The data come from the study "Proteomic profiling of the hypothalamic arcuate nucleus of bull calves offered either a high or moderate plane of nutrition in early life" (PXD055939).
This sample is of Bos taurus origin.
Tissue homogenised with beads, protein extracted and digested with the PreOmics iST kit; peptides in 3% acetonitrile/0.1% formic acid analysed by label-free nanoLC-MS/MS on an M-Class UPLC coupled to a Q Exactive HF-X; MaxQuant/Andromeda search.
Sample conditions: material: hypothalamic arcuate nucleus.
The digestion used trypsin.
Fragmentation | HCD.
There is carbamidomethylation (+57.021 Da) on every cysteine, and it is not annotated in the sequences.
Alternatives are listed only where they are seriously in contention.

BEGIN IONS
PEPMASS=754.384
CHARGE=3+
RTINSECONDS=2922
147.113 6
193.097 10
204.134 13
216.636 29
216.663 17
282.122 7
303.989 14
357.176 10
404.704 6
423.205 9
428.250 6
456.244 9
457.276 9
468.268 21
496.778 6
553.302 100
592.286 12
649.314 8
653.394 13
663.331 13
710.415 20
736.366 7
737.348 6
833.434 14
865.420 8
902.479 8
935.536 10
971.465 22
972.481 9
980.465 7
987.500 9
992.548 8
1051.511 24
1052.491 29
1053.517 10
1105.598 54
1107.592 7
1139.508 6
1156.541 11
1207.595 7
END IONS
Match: GYP[Oxidation]GNAGPVGAAGAP[Oxidation]GPQGPVGPVGK [speculative, 35%] or anything else [fair, 65%]
Neutral mass: 2260.130 Da
Ions assigned: y1 = 147.11, y2 = 204.13, y5 = 457.28, y7 = 653.39, y8 = 710.42, y10 = 935.54, y10++ = 468.27, y11 = 992.55, y11++ = 496.78, y12 = 1105.60, y12++ = 553.30, b14 = 1156.54, b14-NH3 = 1139.51, a2 = 193.10